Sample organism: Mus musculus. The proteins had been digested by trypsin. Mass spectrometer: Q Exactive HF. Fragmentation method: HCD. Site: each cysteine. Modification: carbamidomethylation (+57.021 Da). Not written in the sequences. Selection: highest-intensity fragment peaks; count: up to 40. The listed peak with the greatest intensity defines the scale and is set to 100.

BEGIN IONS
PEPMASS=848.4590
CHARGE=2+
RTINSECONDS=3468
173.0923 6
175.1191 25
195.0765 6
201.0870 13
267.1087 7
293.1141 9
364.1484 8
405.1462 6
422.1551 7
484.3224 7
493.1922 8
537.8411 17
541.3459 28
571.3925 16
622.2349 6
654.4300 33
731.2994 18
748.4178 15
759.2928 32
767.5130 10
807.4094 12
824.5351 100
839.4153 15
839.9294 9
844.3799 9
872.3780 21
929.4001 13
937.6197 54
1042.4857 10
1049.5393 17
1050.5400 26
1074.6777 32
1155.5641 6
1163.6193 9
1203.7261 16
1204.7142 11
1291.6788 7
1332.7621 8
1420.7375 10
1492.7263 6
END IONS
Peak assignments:
| m/z | ion |
|---|---|
| 173.0923 | a(2) |
| 175.1191 | y(1) |
| 201.0870 | b(2) |
| 267.1087 | internal EH |
| 293.1141 | internal EY |
| 364.1484 | b(3) |
| 422.1551 | internal EYE |
| 484.3224 | y(4) |
| 493.1922 | b(4) |
| 537.8411 | y(10) 2+ |
| 541.3459 | y(5) |
| 622.2349 | b(5) |
| 654.4300 | y(6) |
| 731.2994 | a(6) |
| 748.4178 | y(13) 2+ |
| 759.2928 | b(6) |
| 767.5130 | y(7) |
| 824.5351 | y(8) |
| 844.3799 | a(7) |
| 872.3780 | b(7) |
| 929.4001 | b(8) |
| 937.6197 | y(9) |
| 1042.4857 | b(9) |
| 1074.6777 | y(10) |
| 1155.5641 | b(10) |
| 1203.7261 | y(11) |
| 1332.7621 | y(12) |
Plausible peptides:
* AEYEEHLGILGPVIR (prob. 0.99)
Mods: none | Chemical formula: C77H122N20O23 | Precursor error: +2.5 ppm | Share of listed intensity explained: 78% | Bonds covered: 11 of 14 | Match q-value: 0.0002 | Protein match: Coagulation factor V (F5, O88783) | Position in protein: 1595-1609 | Taxon: Mus musculus